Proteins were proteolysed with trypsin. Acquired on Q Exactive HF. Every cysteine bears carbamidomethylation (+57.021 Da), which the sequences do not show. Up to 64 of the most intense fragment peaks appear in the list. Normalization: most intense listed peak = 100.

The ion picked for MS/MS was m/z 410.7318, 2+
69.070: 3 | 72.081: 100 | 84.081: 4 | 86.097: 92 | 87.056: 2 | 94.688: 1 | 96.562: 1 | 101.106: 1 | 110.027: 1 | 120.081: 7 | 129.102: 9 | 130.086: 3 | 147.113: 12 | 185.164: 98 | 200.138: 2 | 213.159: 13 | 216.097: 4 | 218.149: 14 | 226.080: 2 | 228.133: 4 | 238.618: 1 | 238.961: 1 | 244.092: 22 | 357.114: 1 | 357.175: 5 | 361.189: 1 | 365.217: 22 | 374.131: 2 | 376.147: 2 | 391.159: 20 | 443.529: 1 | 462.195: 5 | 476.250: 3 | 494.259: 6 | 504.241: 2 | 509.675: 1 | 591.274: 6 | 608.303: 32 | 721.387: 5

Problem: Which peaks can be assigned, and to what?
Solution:
| m/z | ion |
|---|---|
| 147.113 | y1 |
| 218.149 | y2 |
| 365.217 | y3 |
| 494.259 | y4 |
| 608.303 | y5 |
| 721.387 | y6 |
| 213.159 | b2 |
| 129.102 | y1-H2O |
| 130.086 | y1-NH3 |
| 200.138 | y2-H2O |
| 476.250 | y4-H2O |
| 591.274 | y5-NH3 |
| 185.164 | a2 |
| 216.097 | int. NE-CO |
| 226.080 | int. NE-H2O |
| 228.133 | int. IN |
| 244.092 | int. NE |
| 357.175 | int. INE |
| 391.159 | int. NEF |
| 462.195 | int. NEFA |
| 504.241 | int. INEF |
| 72.081 | immonium V |
| 84.081 | immonium K-NH3 |
| 86.097 | immonium L/I |
| 87.056 | immonium N |
| 101.106 | immonium K |
| 120.081 | immonium F |

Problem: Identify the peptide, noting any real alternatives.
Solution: VINEFAK (99%)